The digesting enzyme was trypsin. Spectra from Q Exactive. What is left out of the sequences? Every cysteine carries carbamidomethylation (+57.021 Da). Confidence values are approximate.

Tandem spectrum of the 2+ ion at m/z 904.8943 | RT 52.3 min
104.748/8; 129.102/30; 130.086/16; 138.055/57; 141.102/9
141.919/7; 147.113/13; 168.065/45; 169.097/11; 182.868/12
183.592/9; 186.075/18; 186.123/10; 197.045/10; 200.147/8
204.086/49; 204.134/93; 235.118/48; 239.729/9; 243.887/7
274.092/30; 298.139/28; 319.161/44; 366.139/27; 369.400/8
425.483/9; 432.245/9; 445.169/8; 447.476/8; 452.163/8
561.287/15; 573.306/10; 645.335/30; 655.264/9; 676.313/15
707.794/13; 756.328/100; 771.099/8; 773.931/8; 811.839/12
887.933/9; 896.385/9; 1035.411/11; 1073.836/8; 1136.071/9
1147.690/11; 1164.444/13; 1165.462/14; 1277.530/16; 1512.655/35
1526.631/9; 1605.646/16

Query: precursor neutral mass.
Mass (neutral) 1807.774 Da, computed as (m/z − 1.00728) × 2.

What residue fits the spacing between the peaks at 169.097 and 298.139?
The peaks are 129.042 apart, matching glutamate (E) with residue mass 129.043.

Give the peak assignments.
  147.113 y1 +K
  204.134 y2 +G
  319.161 y3 +D
  432.245 y4 +L
  561.287 y5 +E
  676.313 y6 +D
  1035.411 y9 +EDD
  1164.444 y10 +E
  1277.530 y11 +L
  707.794 y12²⁺ +H
  756.328 y13²⁺ +P
  169.097 b2 +AP
  298.139 b3 +E
  645.335 b6 +PHL
  1605.646 b14
  129.102 y1-H2O
  130.086 y1-NH3
  186.123 y2-H2O
  445.169 y8-NH3²⁺
  811.839 y14-H2O²⁺
  141.102 a2
  896.385 precursor-NH3²⁺
  235.118 int. PH

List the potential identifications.
APEPHLEEDDDELDGK (99%)

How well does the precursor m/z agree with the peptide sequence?
Using the theoretical m/z of 904.8947, one obtains an error of -0.4 ppm.

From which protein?
Rho GDP dissociation inhibitor beta (ARHGDIB, A0A9L0TM36), residues 16 to 31.

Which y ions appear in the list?
y1, y2, y3, y4, y5, y6, y9, y10, y11, y12 and y13.

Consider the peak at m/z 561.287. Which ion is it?
The signal at m/z 561.287 corresponds to y5, namely the last 5 residues (ELDGK), charge 1+.